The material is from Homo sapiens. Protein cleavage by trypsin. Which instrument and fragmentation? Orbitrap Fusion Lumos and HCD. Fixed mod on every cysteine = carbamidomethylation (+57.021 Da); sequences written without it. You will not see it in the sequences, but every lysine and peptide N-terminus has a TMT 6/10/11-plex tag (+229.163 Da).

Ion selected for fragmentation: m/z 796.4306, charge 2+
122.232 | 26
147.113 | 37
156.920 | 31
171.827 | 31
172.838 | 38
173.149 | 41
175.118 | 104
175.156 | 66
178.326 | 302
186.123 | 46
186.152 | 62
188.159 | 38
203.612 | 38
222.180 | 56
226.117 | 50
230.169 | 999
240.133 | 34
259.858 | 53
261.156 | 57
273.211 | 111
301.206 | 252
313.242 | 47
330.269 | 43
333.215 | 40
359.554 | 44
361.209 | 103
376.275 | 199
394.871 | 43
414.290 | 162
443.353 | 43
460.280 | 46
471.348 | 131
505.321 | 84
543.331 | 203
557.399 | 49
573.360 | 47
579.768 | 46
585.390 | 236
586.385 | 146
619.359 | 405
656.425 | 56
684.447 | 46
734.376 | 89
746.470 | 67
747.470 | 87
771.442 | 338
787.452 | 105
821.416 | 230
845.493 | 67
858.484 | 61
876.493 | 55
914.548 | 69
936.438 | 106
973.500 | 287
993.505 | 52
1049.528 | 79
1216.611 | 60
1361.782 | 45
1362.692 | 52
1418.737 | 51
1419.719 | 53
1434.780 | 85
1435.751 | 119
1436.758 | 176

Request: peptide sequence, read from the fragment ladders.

The precursor appears at m/z 796.4306 with charge 2+; its neutral mass is 1590.847 Da.

Here is the y series, read from the C-terminus and starting from water plus a proton (19.018):
y1 376.275: +357.257 = K(+229.16)
y2 505.321: +129.046 = E
y3 619.359: +114.038 = N
y5 821.416: +202.057 = a gap that may be D + S (this step gives no order)
y6 936.438: +115.022 = D
y7 1049.528: +113.090 = L/I
Subtract the last y ion from the whole peptide (MH+): 542.33 = an unassigned stretch

With a proton (1.007) as the starting point, the b ladder from the N-terminus reads:
b1 301.206: +300.199 = A with the terminal +229.16
b2 414.290: +113.084 = L/I
b3 543.331: +129.041 = E
b5 771.442: +228.111 = a gap that may be D + L/I, or E + V, or M + P (this step gives no order)
b7 973.500: +202.058 = a gap that may be A + M, or D + S (this step gives no order)
From the end of the b ladder to the whole peptide (MH+, less water): 600.34 = an unassigned stretch

Partial sequence: ALELD[202.058]NEK. L = Leu or Ile.

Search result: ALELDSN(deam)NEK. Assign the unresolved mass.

- SN(deam): calculated 202.059, observed 202.058
The peptide's calculated mass is 1590.851 Da.

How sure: almost certain
Matched peaks:
* 230.17 = cleaved tag
* 273.21 = a1
* 301.21 = b1
* 376.28 = y1
* 414.29 = b2
* 505.32 = y2
* 543.33 = b3
* 619.36 = y3
* 771.44 = b5
* 821.42 = y5
* 936.44 = y6
* 973.50 = b7
* 1049.53 = y7